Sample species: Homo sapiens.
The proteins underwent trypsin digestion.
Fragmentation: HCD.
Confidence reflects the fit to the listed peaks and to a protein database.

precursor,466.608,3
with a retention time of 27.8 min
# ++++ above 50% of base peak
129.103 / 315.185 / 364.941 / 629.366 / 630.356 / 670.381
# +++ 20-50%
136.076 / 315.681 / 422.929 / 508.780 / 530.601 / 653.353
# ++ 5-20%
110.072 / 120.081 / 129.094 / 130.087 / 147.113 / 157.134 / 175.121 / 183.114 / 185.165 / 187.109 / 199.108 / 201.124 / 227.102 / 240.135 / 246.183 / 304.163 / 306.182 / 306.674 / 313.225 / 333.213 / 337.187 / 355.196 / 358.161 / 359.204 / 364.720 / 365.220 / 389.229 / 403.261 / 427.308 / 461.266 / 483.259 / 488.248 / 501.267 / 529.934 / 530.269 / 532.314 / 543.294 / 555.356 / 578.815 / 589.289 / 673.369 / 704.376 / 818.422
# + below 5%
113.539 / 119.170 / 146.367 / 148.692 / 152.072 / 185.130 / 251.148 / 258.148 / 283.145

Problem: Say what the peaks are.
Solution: 147.113 y1, 403.261 y3, 532.314 y4, 629.366 y5, 315.185 y5²⁺, 364.720 y6²⁺, 543.294 y9²⁺, 578.815 y10²⁺, 313.225 b3, 555.356 b5, 670.381 b6, 129.103 y1-H2O, 130.087 y1-NH3, 258.148 y2-NH3, 306.182 y5-H2O²⁺, 306.674 y5-NH3²⁺, 653.353 b6-NH3, 337.187 internal PEK-H2O, 355.196 internal PEK, 358.161 internal LED, 483.259 internal PEKQ

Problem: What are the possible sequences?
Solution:
1) KIALEDVPEKQK: confident, 99%

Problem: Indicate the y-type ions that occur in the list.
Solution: y1, y3, y4, y5, y6, y9 and y10.

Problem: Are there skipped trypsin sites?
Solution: 2 skipped, after K1 and K10.